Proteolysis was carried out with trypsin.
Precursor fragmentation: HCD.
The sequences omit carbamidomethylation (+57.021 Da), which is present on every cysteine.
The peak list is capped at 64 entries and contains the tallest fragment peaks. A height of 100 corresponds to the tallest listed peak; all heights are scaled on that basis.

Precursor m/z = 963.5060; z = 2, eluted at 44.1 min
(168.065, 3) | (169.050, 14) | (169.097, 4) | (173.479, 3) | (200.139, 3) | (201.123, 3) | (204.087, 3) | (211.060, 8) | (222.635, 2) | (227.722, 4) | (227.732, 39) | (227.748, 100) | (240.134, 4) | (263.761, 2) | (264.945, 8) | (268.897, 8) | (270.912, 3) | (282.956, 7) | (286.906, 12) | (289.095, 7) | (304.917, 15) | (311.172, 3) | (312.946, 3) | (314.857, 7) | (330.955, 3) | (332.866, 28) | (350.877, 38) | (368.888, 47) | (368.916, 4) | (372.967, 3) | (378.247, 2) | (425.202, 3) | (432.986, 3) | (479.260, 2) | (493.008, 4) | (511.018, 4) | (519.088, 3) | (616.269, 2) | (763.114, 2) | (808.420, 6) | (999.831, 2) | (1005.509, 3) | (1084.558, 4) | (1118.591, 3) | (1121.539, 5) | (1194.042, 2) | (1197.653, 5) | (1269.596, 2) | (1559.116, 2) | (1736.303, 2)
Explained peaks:
  425.20 y3
  808.42 y7
  1084.56 y9
  1197.65 y10
  1005.51 b8
  1118.59 b9
  201.12 a2
Leading candidate: EVICQVLYLGNVIDYK
Confidence: 90%
Other candidates: none
Modified residues: only the fixed ones; Elemental formula: C88H140N20O26S; Mass error: +0.3 ppm; Backbone bonds with an ion: 5 of 15; Stretches of unproven order: E1-V6, G10-I13, D14-K16